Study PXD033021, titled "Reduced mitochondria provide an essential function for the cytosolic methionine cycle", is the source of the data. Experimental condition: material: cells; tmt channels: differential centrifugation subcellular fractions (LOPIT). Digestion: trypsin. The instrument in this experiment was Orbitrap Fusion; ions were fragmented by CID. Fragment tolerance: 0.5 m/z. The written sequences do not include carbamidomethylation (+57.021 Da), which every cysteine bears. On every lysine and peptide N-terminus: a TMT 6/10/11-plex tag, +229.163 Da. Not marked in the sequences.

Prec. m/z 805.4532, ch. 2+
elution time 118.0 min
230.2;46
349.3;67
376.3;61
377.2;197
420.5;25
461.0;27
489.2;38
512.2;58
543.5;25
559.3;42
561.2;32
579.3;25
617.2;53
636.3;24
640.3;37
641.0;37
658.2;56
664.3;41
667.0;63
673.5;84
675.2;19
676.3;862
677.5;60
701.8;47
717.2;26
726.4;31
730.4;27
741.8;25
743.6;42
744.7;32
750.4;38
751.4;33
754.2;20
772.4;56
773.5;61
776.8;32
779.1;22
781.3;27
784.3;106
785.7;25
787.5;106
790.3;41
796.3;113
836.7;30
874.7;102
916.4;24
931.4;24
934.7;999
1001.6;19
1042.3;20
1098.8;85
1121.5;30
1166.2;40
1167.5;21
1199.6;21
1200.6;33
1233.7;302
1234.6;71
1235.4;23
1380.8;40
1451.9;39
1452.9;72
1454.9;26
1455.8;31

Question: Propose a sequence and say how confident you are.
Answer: FPSDPSNFLK
Confidence in the match: 0.99

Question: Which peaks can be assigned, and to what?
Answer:
mz,ion
934.7,y6
676.3,b4
1233.7,y9
377.2,b1
796.3,precursor-H2O++
1234.6,b9
349.3,a1
773.5,b5
376.3,y1
750.4,y4
489.2,y2
1121.5,b8
1235.4,b9 isotope

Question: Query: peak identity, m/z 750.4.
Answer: The peak at m/z 750.4 comes from y4, that is, the last 4 residues (NFLK), charge 1+.